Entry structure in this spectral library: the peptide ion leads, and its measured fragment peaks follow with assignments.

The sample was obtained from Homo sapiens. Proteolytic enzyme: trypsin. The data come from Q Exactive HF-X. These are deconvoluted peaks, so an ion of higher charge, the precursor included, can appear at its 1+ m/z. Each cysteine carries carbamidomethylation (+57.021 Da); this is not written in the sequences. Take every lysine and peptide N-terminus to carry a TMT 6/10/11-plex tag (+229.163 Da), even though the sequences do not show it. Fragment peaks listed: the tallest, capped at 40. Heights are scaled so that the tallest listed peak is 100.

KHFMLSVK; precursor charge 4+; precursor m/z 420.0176
101.07 = 2
104.05 = 7 <imm(M)>
110.07 = 6 <imm(H)>
120.08 = 34 <imm(F)>
159.11 = 5
215.21 = 3
230.17 = 17 <whole tag>
232.84 = 4
242.17 = 4 <b2+++>
276.17 = 2
331.25 = 2
343.26 = 2
362.24 = 2
376.28 = 55 <y1+>
426.29 = 2
435.78 = 2
444.30 = 4
461.33 = 2
475.35 = 17 <y2+>
487.31 = 5
504.34 = 12
544.37 = 2 <y3-H2O+>
559.43 = 5 <a1+>
562.38 = 22 <y3+>
572.36 = 13
587.43 = 13 <b1+>
615.40 = 2
643.40 = 9
675.46 = 5 <y4+>
680.50 = 2
696.49 = 34 <a2+>
724.49 = 100 <b2+>
827.57 = 5
843.56 = 52 <a3+>
871.56 = 75 <b3+>
974.60 = 14 <a4+>
1002.60 = 30 <b4+>
1087.69 = 3 <a5+>
1115.68 = 5 <b5+>
1184.70 = 5 <b6-H2O+>
Assignment confidence: confident